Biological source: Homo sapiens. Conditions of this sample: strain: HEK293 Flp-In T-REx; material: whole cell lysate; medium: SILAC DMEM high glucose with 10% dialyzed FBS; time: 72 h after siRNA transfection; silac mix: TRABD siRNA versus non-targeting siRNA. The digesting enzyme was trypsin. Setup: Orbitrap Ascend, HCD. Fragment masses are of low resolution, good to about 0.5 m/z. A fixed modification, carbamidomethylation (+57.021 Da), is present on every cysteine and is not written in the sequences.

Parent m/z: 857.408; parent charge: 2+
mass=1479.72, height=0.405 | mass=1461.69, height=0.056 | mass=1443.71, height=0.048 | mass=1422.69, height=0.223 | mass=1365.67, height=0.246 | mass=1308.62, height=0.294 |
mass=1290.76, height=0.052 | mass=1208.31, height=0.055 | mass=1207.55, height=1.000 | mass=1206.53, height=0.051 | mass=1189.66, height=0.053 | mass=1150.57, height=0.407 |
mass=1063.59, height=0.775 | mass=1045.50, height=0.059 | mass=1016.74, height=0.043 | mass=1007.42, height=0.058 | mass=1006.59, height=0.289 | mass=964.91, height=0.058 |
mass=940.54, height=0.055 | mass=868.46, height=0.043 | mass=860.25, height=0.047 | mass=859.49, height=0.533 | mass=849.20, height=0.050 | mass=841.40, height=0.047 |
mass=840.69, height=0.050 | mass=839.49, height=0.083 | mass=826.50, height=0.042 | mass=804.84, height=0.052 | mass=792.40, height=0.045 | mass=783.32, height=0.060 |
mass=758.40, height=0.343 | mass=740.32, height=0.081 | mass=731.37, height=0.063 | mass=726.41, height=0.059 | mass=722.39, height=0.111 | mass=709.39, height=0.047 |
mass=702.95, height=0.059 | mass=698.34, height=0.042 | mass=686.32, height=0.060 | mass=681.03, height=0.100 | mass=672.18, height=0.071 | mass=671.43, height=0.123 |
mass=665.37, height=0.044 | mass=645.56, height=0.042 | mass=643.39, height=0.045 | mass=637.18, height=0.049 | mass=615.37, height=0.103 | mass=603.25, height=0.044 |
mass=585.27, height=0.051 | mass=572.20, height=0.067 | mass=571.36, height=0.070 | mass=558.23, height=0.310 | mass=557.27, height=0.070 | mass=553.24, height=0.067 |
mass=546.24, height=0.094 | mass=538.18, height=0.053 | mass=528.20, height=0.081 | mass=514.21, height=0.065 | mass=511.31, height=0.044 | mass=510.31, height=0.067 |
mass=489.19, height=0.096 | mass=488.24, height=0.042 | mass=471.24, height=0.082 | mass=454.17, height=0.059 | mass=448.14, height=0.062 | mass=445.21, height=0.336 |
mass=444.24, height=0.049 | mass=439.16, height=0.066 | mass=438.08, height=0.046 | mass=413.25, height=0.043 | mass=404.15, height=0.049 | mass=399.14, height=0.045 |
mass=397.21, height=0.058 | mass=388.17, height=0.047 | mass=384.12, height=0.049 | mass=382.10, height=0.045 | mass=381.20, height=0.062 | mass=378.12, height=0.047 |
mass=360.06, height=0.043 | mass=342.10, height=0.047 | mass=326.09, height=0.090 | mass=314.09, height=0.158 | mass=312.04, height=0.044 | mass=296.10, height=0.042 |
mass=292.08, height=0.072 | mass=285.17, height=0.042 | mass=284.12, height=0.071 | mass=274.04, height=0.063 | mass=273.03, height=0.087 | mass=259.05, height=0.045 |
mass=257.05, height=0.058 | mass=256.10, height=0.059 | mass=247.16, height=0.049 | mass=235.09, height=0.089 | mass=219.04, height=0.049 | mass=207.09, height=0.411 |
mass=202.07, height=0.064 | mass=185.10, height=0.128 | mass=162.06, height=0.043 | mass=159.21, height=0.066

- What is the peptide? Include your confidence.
  SFGGGTGSGFTSLLMER[Label:13C(6)15N(4)], very strong

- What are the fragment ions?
  y11 1207.55, y9 1063.59, y7 859.49, a2 207.09, y10 1150.57, y15 1479.72, y6 758.40, y3 445.21, y4 558.23, y12 1308.62, y8 1006.59, y13 1365.67, y14 1422.69, y2 314.09, y1 185.10, y5 671.43, b6-H2O 489.19, b7-H2O 546.24, b2 235.09, y15++ or y6-H2O 740.32, b3 292.08, y9-H2O 1045.50, y8 isotope 1007.42, y15-H2O 1461.69, y11-H2O 1189.66, y7-H2O 841.40, b5-H2O 388.17, a5 378.12, y2-H2O 296.10